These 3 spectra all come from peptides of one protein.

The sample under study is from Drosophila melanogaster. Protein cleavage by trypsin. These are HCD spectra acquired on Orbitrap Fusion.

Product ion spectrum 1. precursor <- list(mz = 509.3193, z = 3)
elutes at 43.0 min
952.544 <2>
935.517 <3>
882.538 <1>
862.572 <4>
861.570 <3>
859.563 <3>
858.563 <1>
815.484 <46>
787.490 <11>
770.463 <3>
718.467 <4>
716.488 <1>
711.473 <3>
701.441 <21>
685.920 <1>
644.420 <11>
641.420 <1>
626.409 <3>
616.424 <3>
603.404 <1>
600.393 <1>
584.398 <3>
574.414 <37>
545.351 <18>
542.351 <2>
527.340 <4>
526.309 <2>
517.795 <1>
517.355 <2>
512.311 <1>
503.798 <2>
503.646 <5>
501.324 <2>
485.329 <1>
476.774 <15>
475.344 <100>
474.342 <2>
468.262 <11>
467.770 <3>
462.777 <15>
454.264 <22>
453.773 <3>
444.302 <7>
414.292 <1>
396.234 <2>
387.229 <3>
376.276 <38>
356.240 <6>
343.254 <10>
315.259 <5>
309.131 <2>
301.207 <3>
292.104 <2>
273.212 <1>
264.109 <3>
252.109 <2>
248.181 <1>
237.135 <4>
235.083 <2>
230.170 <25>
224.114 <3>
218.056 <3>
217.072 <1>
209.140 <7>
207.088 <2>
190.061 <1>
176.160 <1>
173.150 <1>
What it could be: {"[+229.1629]-ITTVGNHVVK[+229.1629]": "secure, 99%"}
Annotated peaks:
376.276: y1
475.344: y2
574.414: y3
711.473: y4
356.240: y4 2+
882.538: y6
343.254: b1
444.302: b2
545.351: b3
644.420: b4
701.441: b5
815.484: b6
952.544: b7
476.774: b7 2+
526.309: b8 2+
527.340: b3-H2O
626.409: b4-H2O
935.517: b7-NH3
467.770: b7-H2O 2+
468.262: b7-NH3 2+
517.795: b8-NH3 2+
315.259: a1
517.355: a3
616.424: a4
787.490: a6
503.646: parent-NH3 3+
209.140: int. HV-CO
224.114: int. NH-CO
237.135: int. HV
252.109: int. NH
309.131: int. GNH
230.170: cleaved tag

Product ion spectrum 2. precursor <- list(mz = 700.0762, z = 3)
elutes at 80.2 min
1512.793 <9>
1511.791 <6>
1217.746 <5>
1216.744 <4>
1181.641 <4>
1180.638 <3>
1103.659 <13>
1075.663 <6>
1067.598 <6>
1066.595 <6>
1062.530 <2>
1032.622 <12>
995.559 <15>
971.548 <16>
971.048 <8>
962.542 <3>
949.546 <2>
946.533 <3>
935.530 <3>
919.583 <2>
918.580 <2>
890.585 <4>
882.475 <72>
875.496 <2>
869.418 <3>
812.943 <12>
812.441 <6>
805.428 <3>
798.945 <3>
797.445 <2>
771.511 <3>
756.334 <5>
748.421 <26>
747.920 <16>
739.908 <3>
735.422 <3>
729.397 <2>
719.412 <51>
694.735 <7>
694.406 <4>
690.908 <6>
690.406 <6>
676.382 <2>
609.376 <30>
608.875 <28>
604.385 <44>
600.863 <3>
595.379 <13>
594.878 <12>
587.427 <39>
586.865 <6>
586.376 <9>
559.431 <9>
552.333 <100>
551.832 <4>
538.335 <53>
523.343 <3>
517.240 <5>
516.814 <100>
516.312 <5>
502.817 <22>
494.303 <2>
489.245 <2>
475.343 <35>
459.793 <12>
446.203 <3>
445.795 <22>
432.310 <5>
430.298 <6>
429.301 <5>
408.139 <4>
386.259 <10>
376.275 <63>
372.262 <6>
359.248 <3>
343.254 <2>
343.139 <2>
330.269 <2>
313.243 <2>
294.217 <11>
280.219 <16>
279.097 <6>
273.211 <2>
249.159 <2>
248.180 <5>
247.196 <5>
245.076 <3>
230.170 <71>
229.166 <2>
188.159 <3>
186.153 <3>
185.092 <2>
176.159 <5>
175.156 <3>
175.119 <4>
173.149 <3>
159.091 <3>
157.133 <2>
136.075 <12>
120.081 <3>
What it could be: {"[+229.1629]-K[+229.1629]PSFNAIYDEVK[+229.1629]": "secure, 99%"}
Annotated peaks:
376.275: y1
475.343: y2
604.385: y3
719.412: y4
882.475: y5
995.559: y6
1066.595: y7
1180.638: y8
1511.791: y11
587.427: b1
294.217: b1 2+
771.511: b3
386.259: b3 2+
918.580: b4
459.793: b4 2+
1032.622: b5
516.814: b5 2+
1103.659: b6
552.333: b6 2+
1216.744: b7
608.875: b7 2+
690.406: b8 2+
747.920: b9 2+
812.441: b10 2+
359.248: y1-NH3
586.376: y3-H2O
559.431: a1
890.585: a4
1075.663: a6
694.406: parent-NH3 3+
185.092: int. PS
245.076: int. DE
279.097: int. YD
408.139: int. YDE
446.203: int. PSFN
517.240: int. PSFNA
120.081: imm(F)
136.075: imm(Y)
230.170: cleaved tag
609.376: b7 2+ M+1
690.908: b8 2+ M+1
694.735: parent-NH3 3+ M+1
748.421: b9 2+ M+1
812.943: b10 2+ M+1
919.583: b4 M+1
1067.598: y7 M+1
1181.641: y8 M+1
1217.746: b7 M+1
1512.793: y11 M+1

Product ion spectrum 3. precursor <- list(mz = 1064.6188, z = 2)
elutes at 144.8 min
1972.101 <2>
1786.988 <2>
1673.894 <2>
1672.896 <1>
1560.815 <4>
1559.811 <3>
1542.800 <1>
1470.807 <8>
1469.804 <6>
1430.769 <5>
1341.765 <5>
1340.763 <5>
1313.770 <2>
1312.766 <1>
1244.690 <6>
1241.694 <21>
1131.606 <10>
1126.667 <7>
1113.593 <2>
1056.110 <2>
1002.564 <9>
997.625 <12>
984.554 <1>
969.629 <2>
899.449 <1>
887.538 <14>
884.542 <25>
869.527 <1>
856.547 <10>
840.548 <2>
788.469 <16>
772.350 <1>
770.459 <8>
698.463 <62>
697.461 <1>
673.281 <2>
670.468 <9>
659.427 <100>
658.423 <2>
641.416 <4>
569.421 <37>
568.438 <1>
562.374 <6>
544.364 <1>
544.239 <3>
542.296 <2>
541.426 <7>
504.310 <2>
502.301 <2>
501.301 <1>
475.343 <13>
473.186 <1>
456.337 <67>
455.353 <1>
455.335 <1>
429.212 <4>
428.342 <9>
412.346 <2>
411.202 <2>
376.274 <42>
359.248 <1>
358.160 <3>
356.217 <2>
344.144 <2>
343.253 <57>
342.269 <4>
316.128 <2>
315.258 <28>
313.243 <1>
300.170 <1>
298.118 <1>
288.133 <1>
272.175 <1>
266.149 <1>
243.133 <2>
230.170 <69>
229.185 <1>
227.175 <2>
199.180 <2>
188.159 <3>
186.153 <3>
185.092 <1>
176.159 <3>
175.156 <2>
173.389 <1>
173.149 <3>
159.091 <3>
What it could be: {"[+229.1629]-ILIEWLEDVEPSVK[+229.1629]": "secure, 99%"}
Annotated peaks:
376.274: y1
475.343: y2
562.374: y3
659.427: y4
788.469: y5
887.538: y6
1002.564: y7
1131.606: y8
1244.690: y9
1430.769: y10
1559.811: y11
1672.896: y12
343.253: b1
456.337: b2
569.421: b3
698.463: b4
884.542: b5
997.625: b6
1126.667: b7
1241.694: b8
1340.763: b9
1469.804: b10
359.248: y1-NH3
544.364: y3-H2O
641.416: y4-H2O
770.459: y5-H2O
869.527: y6-H2O
984.554: y7-H2O
1113.593: y8-H2O
315.258: a1
428.342: a2
541.426: a3
670.468: a4
856.547: a5
969.629: a6
1312.766: a9
1056.110: parent-NH3 2+
185.092: int. PS
199.180: int. LI-CO
227.175: int. LI
243.133: int. IE
272.175: int. WL-CO
288.133: int. EW-CO
298.118: int. EW-H2O
300.170: int. WL
316.128: int. EW
344.144: int. EDV
356.217: int. LIE
358.160: int. LED
411.202: int. IEW-H2O
429.212: int. IEW
473.186: int. EDVE
542.296: int. LIEW
544.239: int. WLED
159.091: imm(W)
230.170: cleaved tag
1341.765: b9 M+1
1470.807: b10 M+1
1560.815: y11 M+1
1673.894: y12 M+1

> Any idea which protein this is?
Muscle-specific protein 300 kDa (Msp300, M9MRD1).